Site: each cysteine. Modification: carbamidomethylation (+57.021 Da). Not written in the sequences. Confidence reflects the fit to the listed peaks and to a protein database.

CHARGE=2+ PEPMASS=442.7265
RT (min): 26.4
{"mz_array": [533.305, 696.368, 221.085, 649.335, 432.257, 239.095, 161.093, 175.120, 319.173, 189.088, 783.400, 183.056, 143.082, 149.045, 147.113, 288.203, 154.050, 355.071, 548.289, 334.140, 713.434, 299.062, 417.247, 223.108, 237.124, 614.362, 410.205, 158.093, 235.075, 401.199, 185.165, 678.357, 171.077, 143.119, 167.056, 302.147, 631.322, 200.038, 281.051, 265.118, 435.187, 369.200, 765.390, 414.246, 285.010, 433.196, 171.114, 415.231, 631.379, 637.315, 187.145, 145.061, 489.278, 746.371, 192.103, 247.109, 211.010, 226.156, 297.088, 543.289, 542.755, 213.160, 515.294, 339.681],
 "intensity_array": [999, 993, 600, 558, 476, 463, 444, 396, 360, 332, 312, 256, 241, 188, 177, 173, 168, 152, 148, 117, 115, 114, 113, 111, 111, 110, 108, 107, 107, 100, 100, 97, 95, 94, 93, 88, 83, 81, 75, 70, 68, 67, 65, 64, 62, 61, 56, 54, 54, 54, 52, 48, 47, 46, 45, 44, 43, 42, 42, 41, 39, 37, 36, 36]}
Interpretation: TSYTIGSR
P(correct): 99%
Chemical formula: C37H61N11O14
Calculated monoisotopic mass: 883.4399 Da
Mass error: -1.7 ppm
Intensity explained: 52%
Bond coverage: 6 of 7
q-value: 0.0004
Source protein: Ferroxidase-like protein (FOX1, Q8LL91)
Organism: Chlamydomonas reinhardtii
Measured neutral mass: 883.438 Da
Fragment annotation:
143.12 IG-CO internal
145.06 GS internal
158.09 y1-NH3
161.09 a2
171.08 b2-H2O
171.11 IG internal
175.12 y1
189.09 b2
237.12 YT-CO internal
247.11 YT-H2O internal
265.12 YT internal
302.15 y3-NH3
319.17 y3
334.14 b3-H2O
339.68 y6-H2O++
414.25 y4-H2O
415.23 y4-NH3
432.26 y4
435.19 b4-H2O
515.29 y5-H2O
533.31 y5
678.36 y6-H2O
696.37 y6
765.39 y7-H2O
783.40 y7

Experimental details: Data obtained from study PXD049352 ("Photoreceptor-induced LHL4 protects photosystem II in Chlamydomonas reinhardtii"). The origin of the sample is Chlamydomonas reinhardtii. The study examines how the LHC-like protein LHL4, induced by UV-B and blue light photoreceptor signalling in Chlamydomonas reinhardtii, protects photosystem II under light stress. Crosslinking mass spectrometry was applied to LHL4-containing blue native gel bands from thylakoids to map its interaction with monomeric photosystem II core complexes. Protein digestion was performed with trypsin. The mass spectrometer was Orbitrap Exploris 480.